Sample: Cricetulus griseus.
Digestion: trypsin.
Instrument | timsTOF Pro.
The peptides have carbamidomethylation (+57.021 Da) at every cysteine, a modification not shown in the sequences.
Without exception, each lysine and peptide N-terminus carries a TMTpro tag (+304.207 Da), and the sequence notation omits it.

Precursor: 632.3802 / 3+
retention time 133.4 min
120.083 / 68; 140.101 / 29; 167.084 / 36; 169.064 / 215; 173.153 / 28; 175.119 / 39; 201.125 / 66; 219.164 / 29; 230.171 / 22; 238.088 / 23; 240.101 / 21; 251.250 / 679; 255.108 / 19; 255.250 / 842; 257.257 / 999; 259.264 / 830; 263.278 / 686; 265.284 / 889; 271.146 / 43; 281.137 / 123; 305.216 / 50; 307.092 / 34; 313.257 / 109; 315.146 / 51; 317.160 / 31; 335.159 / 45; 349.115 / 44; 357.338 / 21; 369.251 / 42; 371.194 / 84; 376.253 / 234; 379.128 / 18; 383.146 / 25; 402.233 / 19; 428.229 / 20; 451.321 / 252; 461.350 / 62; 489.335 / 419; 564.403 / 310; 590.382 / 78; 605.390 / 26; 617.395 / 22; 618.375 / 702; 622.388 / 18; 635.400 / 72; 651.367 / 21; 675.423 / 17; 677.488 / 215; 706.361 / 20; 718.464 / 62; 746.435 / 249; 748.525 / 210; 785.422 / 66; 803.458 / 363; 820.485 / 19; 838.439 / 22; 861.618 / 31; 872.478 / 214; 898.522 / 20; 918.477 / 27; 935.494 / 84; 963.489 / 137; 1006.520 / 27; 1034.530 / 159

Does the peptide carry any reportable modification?
No, there is none to report.

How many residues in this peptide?
Length: 12 residues.

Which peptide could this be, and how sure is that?
ALEQGCALALLK, 99%

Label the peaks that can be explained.
305.216 intact tag, 369.251 ALAL internal, 371.194 LEQ internal, 376.253 b1, 451.321 y1, 489.335 b2, 564.403 y2, 590.382 a3, 618.375 b3, 677.488 y3, 746.435 b4, 748.525 y4, 803.458 b5, 861.618 y5, 935.494 a6, 963.489 b6, 1034.530 b7

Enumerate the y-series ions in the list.
y1, y2, y3, y4 and y5.